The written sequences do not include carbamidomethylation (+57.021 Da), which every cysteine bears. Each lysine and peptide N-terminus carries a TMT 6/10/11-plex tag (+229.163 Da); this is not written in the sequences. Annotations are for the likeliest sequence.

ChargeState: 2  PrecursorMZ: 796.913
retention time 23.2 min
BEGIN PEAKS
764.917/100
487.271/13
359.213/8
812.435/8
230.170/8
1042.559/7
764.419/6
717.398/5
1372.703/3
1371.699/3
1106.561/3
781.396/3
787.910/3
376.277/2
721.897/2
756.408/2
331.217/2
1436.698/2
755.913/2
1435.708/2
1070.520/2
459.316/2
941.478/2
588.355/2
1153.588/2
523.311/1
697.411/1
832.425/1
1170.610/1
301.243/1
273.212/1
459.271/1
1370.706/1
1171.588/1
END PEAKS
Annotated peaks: {"cleaved tag": 230.17, "a1": 331.22, "b1": 359.21, "y1": 376.28, "a2": 459.27, "y2-CH4SO": 459.32, "b2": 487.27, "y2": 523.31, "y3-CH4SO": 588.36, "b4": 697.41, "y4-CH4SO": 717.40, "p-CH4SO^2+": 764.92, "y4": 781.40, "p-H2O^2+": 787.91, "b5": 812.44, "y5-CH4SO": 832.43, "b6": 941.48, "y7-CH4SO": 1042.56, "b7": 1070.52, "y7": 1106.56}
Assignment: EQPLDEEM(ox)K, confident, 99%
PTMs: oxidation on M8
Chemical formula: C62[13C]8H115N13[15N]2O24S
Calculated monoisotopic mass: 1591.8169 Da
Share of listed intensity explained: 85%
Protein match: Sodium/potassium-transporting ATPase subunit alpha-3 (Atp1a3, Q6PIC6)
Residues: 517-525
Measured neutral mass: 1591.811 Da

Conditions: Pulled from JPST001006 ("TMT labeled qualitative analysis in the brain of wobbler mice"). Source species: Mus musculus. Conditions of this sample: material: brain; tmt mix: wobbler and wild type; fraction: 12. The peptides come from proteins digested with trypsin. The peptides were measured on Q Exactive.